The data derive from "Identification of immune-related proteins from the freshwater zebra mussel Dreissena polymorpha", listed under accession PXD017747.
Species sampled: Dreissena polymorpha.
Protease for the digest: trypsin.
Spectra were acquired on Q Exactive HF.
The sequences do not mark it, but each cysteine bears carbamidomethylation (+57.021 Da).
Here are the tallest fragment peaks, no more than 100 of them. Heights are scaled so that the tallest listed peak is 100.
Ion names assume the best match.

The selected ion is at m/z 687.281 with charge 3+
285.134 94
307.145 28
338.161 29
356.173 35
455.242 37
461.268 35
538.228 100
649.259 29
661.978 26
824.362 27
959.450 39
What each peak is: [(307.145, "y2 +CK"), (538.228, "y5 +GSS"), (824.362, "y8 +GTQ"), (285.134, "b2 +HF"), (356.173, "b3 +A"), (455.242, "b4 +V"), (649.259, "y6-NH3"), (338.161, "b3-H2O")]
Top candidate: HFAVTCTGSDCGTQGSSCK (confidence 90%)
Mods: only the fixed ones | Calculated monoisotopic mass: 2058.8194 Da | Share of listed intensity explained: 79% | Cleavages seen: 6 of 18 | Measured neutral mass: 2058.821 Da | Order not fixed by the main ion series: H1-F2, T5-C11, G12-Q14, G15-S17, C18-K19